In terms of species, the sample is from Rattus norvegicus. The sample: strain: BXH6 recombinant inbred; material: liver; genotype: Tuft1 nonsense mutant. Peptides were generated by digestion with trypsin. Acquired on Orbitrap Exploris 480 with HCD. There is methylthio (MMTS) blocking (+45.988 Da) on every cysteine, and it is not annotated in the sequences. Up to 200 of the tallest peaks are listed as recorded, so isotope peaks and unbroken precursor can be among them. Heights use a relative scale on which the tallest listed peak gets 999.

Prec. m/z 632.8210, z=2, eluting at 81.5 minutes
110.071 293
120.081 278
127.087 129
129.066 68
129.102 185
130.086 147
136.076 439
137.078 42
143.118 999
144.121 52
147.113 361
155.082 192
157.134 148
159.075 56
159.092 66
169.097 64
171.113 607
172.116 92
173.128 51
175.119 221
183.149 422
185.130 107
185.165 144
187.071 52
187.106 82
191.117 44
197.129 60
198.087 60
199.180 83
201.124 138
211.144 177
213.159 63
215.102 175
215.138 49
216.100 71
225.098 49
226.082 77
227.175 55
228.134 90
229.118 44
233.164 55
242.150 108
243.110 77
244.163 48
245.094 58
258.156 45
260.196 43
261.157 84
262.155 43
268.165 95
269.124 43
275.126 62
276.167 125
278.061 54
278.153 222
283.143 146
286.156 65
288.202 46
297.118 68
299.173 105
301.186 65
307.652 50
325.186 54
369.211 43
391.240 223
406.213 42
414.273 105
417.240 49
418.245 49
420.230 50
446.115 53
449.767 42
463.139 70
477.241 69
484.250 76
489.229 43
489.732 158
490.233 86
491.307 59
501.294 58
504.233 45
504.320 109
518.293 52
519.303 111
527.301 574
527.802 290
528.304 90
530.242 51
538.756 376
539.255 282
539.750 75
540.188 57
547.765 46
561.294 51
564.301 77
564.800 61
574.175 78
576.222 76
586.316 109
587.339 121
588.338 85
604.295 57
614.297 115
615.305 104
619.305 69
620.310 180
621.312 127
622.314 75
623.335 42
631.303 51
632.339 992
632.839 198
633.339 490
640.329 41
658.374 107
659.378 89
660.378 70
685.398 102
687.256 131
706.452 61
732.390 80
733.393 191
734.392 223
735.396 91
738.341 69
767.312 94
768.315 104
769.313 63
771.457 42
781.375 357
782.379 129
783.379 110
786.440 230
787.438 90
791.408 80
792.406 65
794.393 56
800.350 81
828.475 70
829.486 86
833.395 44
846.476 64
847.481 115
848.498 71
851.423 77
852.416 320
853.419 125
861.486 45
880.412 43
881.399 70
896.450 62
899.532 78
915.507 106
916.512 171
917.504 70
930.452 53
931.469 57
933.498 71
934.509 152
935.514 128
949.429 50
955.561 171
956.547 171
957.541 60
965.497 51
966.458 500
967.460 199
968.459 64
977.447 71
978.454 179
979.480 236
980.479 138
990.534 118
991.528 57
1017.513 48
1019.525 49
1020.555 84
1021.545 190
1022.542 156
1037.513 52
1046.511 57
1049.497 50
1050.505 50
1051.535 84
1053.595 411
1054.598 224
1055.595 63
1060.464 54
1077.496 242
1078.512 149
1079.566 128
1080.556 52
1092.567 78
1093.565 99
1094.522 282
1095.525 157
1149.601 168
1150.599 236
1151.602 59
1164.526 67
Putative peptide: AVQNACQILMK (high)
Modifications: only the fixed ones | Chemical formula: C52H93N15O15S3 | Calculated mass: 1263.6138 Da | Error: +10.8 ppm | Cleavages seen: 8 of 10 | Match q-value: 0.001 | From protein: Aldehyde oxidase 3 (Aox3, Q5QE80) | Protein positions: 1093-1103 | Residues whose order the peaks leave open: A1-V2, C6-Q7
Peak annotations:
143.12: a(2)
171.11: b(2)
966.46: y(8)
147.11: y(1)
781.38: y(6)
852.42: y(7)
1094.52: y(9)
1077.50: y(9)-NH3
391.24: y(3)
278.15: y(2)
967.46: y(8) isotope
129.10: y(1)-H2O
1095.53: y(9) isotope
130.09: y(1)-NH3
782.38: y(6) isotope
853.42: y(7) isotope
783.38: y(6) 2nd isotope
504.32: y(4)
299.17: b(3)
172.12: b(2) isotope
484.25: b(5)
968.46: y(8) 2nd isotope
144.12: a(2) isotope
949.43: y(8)-NH3
547.77: y(9)(2+)
504.23: int CQIL